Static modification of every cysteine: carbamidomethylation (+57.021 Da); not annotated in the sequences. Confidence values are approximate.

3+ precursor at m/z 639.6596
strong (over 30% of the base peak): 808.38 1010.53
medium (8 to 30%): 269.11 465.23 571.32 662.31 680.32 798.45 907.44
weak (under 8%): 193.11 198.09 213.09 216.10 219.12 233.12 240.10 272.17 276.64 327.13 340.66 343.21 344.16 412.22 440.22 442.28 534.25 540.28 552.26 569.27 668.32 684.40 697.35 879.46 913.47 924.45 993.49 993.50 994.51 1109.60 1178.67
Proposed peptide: HMPVSQQVPDNLEVAPR
Confidence in the match: firm, 99%
Calculated mass: 1915.9574 Da | Mass error: -0.2 ppm | Share of listed intensity explained: 92% | Bonds covered: 13 of 16 | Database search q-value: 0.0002 | Source protein: Protein transport protein sec16 (LOC113494061, A0A7E5VI51) | Location: 555-571 | Measured neutral mass: 1915.957 Da
Marked peaks: y2 272.17 | y3 343.21 | y4 442.28 | y5 571.32 | y6 684.40 | y7 798.45 | y8 913.47 | y9 1010.53 | y10 1109.60 | b2 269.11 | b4 465.23 | b4(2+) 233.12 | b5 552.26 | b5(2+) 276.64 | b6 680.32 | b6(2+) 340.66 | b7 808.38 | b8 907.44 | y9-NH3 993.50 | b5-H2O 534.25 | b6-H2O 662.31 | a8 879.46 | SQ-H2O internal 198.09 | PD internal 213.09 | SQ internal 216.10 | PDN internal 327.13 | SQQ internal 344.16 | PVSQ internal 412.22 | PVSQQ internal 540.28 | PDNLEV internal 668.32

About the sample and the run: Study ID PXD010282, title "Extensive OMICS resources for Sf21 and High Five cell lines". Species in the dataset: Spodoptera frugiperda and Trichoplusia ni. Digestion: trypsin. These are deconvoluted peaks, so an ion of higher charge, the precursor included, can appear at its 1+ m/z.